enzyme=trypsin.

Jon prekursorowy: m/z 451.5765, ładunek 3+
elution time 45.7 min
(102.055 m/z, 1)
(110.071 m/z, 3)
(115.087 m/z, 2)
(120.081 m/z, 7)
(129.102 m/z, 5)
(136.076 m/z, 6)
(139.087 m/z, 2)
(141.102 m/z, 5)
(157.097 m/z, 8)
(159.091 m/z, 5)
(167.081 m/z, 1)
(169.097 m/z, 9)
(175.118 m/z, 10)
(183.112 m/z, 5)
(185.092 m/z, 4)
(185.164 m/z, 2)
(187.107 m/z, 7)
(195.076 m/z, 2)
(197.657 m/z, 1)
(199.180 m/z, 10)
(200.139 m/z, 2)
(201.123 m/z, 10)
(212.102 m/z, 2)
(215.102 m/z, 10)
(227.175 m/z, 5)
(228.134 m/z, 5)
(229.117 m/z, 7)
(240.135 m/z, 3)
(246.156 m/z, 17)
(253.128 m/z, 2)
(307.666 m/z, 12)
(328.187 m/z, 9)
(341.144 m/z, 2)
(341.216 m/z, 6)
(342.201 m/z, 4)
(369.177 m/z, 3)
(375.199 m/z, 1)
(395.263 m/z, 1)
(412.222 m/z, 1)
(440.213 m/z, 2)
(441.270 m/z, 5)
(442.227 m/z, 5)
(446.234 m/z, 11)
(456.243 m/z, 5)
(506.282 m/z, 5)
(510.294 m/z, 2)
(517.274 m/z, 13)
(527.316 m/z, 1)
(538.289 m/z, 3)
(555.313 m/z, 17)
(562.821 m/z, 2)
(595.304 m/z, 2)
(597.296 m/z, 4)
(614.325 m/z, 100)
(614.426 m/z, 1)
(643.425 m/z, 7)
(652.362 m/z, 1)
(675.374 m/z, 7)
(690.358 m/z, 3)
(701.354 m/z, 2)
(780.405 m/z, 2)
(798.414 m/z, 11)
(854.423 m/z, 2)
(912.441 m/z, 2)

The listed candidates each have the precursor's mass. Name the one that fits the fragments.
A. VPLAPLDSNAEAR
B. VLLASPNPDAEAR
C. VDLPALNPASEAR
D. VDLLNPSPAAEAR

It is D, VDLLNPSPAAEAR. The b and y ions that match come to 4 for A, 4 for B, 5 for C and 14 for D.

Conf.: almost certain, 99%
Fragment matches: y1 175.12, y2 246.16, y3 375.20, y4 446.23, y5 517.27, y6 614.33, y6^2+ 307.67, y7 701.35, y8 798.41, b2 215.10, b3 328.19, b4 441.27, b5 555.31, b6 652.36, y6-17 597.30, y8-18 780.41, b5-17 538.29, a2 187.11, a5 527.32, internal-PA-28 141.10, internal-PS-28 157.10, internal-PS-18 167.08, internal-PA 169.10, internal-PS 185.09, internal-LL-28 199.18, internal-LN-28 200.14, internal-DL-28 201.12, internal-NP 212.10, internal-LL 227.18, internal-LN 228.13, internal-DL 229.12, internal-PAA 240.14, internal-LLN 341.22, internal-DLL 342.20, internal-PAAE 369.18, internal-PAAEA 440.21, internal-DLLN 456.24, imm(E) 102.06